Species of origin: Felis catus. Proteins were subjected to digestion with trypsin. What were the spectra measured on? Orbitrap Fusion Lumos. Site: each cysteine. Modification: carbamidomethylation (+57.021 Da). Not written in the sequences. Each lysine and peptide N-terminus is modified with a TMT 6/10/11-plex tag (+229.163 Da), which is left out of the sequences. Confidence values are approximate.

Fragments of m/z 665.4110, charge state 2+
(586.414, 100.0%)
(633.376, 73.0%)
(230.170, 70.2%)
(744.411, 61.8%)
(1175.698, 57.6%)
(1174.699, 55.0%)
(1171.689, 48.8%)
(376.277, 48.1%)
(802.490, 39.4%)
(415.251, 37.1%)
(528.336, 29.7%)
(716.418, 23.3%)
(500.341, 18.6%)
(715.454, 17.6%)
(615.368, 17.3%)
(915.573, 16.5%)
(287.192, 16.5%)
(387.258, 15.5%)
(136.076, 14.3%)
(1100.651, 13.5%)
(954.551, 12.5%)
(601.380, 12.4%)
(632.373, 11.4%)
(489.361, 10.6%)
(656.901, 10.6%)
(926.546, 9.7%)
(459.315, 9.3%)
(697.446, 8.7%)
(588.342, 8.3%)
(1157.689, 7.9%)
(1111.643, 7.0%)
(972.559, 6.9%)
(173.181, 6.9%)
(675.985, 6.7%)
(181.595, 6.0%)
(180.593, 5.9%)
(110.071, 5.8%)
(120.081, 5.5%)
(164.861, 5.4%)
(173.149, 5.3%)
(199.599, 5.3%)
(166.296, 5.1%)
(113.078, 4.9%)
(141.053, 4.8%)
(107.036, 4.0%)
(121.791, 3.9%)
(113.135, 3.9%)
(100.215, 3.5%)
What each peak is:
  586.414 y3
  230.170 intact tag
  744.411 b5
  376.277 y1
  802.490 y5
  415.251 b2
  528.336 b3
  716.418 a5
  500.341 a3
  715.454 y4
  615.368 b4
  915.573 y6
  287.192 b1
  387.258 a2
  954.551 b7
  489.361 y2
  656.901 p-NH3^2+
  697.446 y4-H2O
Rank 1: GQISEPLK
Confidence in the match: very high, 99%
Precursor mass error: +0.4 ppm | Cleavages seen: 7 of 7 | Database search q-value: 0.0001 | Source protein: hexokinase (HK1, A0ABI7Y7U3) | Observed mass: 1328.807 Da | Residues the ladder does not order: none